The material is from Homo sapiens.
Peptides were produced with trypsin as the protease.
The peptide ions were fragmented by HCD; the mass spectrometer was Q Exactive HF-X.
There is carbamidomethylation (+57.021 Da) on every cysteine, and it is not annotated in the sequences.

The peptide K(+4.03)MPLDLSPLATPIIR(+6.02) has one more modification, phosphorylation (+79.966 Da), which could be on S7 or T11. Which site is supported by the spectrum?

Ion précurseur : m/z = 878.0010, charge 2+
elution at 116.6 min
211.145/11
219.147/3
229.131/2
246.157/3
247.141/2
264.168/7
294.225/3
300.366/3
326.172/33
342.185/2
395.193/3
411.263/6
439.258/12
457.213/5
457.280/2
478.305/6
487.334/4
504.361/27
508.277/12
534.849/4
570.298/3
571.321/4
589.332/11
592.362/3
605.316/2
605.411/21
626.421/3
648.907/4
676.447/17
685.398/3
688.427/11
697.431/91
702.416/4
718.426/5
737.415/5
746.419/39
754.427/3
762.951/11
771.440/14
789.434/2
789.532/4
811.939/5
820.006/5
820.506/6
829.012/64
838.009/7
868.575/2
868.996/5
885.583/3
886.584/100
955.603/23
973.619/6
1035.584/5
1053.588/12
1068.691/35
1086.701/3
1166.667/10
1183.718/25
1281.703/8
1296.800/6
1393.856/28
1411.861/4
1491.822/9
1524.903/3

The modified site is S7, giving K(+4.03)MPLDLS(+79.97)PLATPIIR(+6.02). Putting the modification on S7 matches y(5) at 605.411, y(6) at 676.447 and y(8) at 886.584; putting it on T11 does not.

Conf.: very high
Fragment assignments:
- 294.225: y(2)
- 504.361: y(4)
- 605.411: y(5)
- 676.447: y(6)
- 789.532: y(7)
- 886.584: y(8)
- 1053.588: y(9)
- 1166.667: y(10)
- 1281.703: y(11)
- 1491.822: y(13)
- 746.419: y(13)++
- 811.939: y(14)++
- 264.168: b(2)
- 589.332: b(5)
- 702.416: b(6)
- 487.334: y(4)-NH3
- 868.575: y(8)-H2O
- 955.603: y(9)-H3PO4
- 478.305: y(9)-H3PO4++
- 1068.691: y(10)-H3PO4
- 534.849: y(10)-H3PO4++
- 1183.718: y(11)-H3PO4
- 592.362: y(11)-H3PO4++
- 1296.800: y(12)-H3PO4
- 648.907: y(12)-H3PO4++
- 1393.856: y(13)-H3PO4
- 697.431: y(13)-H3PO4++
- 737.415: y(13)-H2O++
- 1524.903: y(14)-H3PO4
- 762.951: y(14)-H3PO4++
- 246.157: b(2)-H2O
- 247.141: b(2)-NH3
- 457.280: b(4)-NH3
- 571.321: b(5)-H2O
- 771.440: b(7)-H3PO4
- 829.012: parent-H3PO4++
- 868.996: parent-H2O++
- 211.145: PL internal
- 326.172: PLD internal
- 342.185: MPL internal
- 439.258: PLDL internal
- 457.213: MPLD internal